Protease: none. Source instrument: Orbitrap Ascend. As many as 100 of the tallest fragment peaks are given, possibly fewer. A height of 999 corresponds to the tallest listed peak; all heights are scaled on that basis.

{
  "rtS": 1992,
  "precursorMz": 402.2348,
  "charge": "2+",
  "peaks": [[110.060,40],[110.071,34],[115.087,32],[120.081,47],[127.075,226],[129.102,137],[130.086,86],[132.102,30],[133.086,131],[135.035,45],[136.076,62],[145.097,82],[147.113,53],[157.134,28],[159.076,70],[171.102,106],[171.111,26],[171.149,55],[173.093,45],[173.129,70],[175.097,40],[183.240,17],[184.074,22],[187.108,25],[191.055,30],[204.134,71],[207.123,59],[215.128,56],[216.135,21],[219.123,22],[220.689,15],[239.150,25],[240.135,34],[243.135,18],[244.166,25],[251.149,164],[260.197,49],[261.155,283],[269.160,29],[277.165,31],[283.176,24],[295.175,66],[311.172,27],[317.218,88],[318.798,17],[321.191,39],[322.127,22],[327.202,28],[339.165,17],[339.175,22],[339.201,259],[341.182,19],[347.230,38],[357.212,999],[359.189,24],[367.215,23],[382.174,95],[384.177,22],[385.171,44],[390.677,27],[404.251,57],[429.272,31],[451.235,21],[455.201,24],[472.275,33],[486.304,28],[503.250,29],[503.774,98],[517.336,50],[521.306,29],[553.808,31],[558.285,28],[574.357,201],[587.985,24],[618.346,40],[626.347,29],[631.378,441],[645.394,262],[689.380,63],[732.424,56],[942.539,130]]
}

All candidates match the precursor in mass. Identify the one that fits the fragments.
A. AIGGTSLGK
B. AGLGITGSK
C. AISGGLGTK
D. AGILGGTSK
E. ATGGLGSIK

Answer: E, ATGGLGSIK. Matched ions (b and y): 5 for A, 2 for B, 2 for C, 2 for D and 9 for E.

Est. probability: 99%
Assigned peaks: 129.102: y1-H2O; 130.086: y1-NH3; 145.097: a2; 147.113: y1; 173.093: b2; 260.197: y2; 347.230: y3; 404.251: y4; 517.336: y5; 574.357: y6; 631.378: y7; 732.424: y8